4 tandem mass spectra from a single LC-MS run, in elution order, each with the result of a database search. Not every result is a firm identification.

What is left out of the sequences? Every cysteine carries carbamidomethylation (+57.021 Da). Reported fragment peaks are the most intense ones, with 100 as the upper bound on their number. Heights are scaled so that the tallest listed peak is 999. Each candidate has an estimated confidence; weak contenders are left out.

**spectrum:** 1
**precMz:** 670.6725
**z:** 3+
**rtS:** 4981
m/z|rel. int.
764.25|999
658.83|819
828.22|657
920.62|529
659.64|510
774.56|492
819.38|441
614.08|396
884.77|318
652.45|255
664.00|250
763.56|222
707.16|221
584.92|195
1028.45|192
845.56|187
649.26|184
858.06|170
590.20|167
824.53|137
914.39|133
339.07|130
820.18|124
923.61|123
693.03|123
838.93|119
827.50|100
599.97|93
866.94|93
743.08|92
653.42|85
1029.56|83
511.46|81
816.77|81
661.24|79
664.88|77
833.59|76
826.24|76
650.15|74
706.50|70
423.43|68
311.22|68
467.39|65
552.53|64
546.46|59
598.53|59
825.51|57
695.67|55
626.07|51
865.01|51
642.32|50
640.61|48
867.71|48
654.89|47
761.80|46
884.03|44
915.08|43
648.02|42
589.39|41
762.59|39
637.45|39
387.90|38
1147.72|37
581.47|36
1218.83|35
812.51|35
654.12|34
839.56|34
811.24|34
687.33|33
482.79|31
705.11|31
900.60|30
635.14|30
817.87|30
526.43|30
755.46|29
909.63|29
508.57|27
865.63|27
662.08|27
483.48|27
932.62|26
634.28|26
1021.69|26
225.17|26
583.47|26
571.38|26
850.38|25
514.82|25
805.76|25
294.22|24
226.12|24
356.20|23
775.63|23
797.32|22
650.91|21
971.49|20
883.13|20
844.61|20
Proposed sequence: QNIQNDEFGLAHEFTIK(+6)
Conf.: 99%
Modified residues: a heavy SILAC label on K17; Elemental formula: C83[13C]6H134N24O29; Calculated monoisotopic mass: 2008.9950 Da; Organism: Saccharomyces cerevisiae; Order not shown by the fragments: Q1-N2, L10-K17
Identified fragments:
764.25 → y13^2
828.22 → y14^2
920.62 → b16-H2O^2
884.77 → y15^2
707.16 → y12^2
584.92 → y10^2
1028.45 → b9-H2O
649.26 → y11^2
590.20 → y15^3
339.07 → b3-NH3
1029.56 → b9-H2O M+1
511.46 → y9^2
482.79 → y8^2
1021.69 → y9
356.20 → b3

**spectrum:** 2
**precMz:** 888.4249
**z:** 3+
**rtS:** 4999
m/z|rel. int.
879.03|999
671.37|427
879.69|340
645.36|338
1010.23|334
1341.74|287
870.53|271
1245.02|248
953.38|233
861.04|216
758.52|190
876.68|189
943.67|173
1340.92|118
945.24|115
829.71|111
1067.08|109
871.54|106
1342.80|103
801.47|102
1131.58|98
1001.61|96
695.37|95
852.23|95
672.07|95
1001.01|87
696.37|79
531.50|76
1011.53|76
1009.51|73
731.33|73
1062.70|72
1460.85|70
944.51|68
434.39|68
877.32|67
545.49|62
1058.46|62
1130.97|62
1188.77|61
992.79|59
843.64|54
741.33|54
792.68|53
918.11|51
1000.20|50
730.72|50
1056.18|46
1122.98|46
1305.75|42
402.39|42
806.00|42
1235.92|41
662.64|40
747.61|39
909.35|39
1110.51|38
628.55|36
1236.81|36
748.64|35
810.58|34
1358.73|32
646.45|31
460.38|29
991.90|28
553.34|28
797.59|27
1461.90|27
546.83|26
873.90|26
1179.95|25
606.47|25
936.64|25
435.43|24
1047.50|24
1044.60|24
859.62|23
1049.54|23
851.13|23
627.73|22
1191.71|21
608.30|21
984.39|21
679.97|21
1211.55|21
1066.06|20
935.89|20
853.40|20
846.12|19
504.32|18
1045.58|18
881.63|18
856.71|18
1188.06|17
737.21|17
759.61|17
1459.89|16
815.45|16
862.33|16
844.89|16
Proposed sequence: NDHVSPSCNVTFNELNAINENIR(+6)
Conf.: 45%
Identified fragments:
801.47 → b14^2
1011.53 → b9
1062.70 → y9
1056.18 → y18^2
1305.75 → y11
1110.51 → b10
553.34 → b5
606.47 → b11^2
1044.60 → y9-H2O
1191.71 → y10
679.97 → b12^2
1211.55 → b11
1045.58 → y9-H2O M+1

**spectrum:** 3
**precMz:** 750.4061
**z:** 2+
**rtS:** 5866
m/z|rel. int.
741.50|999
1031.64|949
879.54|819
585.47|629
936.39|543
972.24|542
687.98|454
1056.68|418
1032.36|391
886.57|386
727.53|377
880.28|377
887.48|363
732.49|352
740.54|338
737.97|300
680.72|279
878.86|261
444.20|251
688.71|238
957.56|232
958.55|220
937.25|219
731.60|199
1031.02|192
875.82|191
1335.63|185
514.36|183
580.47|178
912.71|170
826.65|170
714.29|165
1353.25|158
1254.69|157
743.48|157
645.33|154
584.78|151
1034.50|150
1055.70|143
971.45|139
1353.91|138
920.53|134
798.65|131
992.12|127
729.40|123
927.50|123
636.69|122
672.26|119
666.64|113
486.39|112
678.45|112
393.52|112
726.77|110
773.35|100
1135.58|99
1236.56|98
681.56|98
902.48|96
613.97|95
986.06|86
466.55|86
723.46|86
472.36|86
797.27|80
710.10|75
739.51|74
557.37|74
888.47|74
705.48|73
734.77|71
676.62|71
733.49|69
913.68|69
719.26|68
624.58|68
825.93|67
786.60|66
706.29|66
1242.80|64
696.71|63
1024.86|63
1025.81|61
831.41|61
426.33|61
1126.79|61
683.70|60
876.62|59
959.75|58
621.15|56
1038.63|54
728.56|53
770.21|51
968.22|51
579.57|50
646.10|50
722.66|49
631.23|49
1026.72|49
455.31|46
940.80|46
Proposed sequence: GSISVEEAFNTLVK(+6)
Conf.: 99%
Modified residues: a heavy SILAC label on K14; Elemental formula: C60[13C]6H108N16O23; Calculated monoisotopic mass: 1498.7975 Da; Organism: Saccharomyces cerevisiae; Order not shown by the fragments: G1-S2, S4-V5, L12-K14
Identified fragments:
741.50 → parent-H2O^2
1056.68 → y9
727.53 → y6
444.20 → b5
580.47 → y5
1034.50 → b10
920.53 → b9
798.65 → y7
927.50 → y8
678.45 → y12^2
773.35 → b8
1135.58 → b11
902.48 → b9-H2O
466.55 → y4
1242.80 → y11
426.33 → b5-H2O
1038.63 → y9-H2O
728.56 → y6 M+1

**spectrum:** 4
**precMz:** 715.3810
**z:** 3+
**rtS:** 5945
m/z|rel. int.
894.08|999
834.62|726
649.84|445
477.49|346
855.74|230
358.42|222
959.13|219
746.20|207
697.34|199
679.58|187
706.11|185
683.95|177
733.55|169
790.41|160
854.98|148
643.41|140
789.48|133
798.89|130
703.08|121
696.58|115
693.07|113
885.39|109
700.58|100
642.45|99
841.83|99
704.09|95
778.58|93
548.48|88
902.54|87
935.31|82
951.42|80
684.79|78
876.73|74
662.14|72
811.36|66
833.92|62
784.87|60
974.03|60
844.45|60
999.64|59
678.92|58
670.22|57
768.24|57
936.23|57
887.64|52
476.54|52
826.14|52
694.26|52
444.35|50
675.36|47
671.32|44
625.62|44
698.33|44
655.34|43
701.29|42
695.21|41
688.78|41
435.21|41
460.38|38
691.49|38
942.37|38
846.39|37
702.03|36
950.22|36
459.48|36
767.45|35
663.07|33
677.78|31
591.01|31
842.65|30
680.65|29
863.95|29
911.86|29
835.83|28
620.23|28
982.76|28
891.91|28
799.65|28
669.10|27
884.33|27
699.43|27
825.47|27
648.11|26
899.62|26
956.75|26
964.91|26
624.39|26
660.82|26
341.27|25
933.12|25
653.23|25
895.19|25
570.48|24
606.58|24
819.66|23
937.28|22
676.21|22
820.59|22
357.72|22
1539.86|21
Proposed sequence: K(+6)LEEQNAVDFWVMALPNK(+6)
Conf.: 30%
Identified fragments:
834.62 → b14^2
477.49 → y4
679.58 → y6
683.95 → b11^2
733.55 → b12^2
798.89 → b13^2
778.58 → y7
548.48 → y5
680.65 → y6 M+1

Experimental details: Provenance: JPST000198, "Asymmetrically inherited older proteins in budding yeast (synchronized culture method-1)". Origin (species): Saccharomyces cerevisiae. The study looks for older proteins that are asymmetrically kept by budding yeast mother cells during division. Cells were synchronized in G1 with alpha-factor mating pheromone, then grown through one cycle while newly made proteins were labelled with a stable isotope amino acid. Mother and daughter cells were then separated and analysed in three datasets, each split into fractions. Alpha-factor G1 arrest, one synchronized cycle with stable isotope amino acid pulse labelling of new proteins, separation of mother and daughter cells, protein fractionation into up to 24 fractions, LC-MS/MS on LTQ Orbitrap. Peptides were produced with trypsin as the protease. Spectrometer: LTQ Orbitrap. The fragment scans are low resolution (about ±0.5 m/z).